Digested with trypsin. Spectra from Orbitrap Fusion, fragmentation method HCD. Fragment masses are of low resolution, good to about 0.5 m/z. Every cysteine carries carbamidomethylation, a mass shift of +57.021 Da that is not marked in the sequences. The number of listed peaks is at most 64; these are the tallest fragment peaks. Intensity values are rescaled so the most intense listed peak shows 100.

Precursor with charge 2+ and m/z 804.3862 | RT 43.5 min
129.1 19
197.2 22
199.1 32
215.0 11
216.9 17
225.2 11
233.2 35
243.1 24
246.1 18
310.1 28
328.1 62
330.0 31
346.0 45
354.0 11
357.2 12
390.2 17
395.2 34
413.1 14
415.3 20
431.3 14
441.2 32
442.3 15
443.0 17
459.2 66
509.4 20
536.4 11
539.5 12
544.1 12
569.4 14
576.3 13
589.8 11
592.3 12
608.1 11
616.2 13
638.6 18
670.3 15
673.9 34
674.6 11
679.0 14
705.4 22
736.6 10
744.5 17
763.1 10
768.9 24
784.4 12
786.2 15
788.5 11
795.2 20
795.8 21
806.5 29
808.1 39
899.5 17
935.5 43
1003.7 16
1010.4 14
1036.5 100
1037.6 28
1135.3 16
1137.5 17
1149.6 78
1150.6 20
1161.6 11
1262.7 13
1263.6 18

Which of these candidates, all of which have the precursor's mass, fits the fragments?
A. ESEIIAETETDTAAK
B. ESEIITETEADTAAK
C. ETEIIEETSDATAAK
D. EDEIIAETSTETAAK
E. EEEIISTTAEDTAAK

B, namely ESEIITETEADTAAK.

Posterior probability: 99%
Labelled peaks:
1036.5	y10+
1149.6	y11+
459.2	b4+
328.1	b3-H2O+
346.0	b3+
935.5	y9+
199.1	b2-H2O+
441.2	b4-H2O+
806.5	y8+
1037.6	y10+ isotope
705.4	y7+
1150.6	y11+ isotope
129.1	y1-H2O+
390.2	y4+
431.3	a4+
576.3	y6+
1262.7	y12+
784.4	b7-H2O+
788.5	y8-H2O+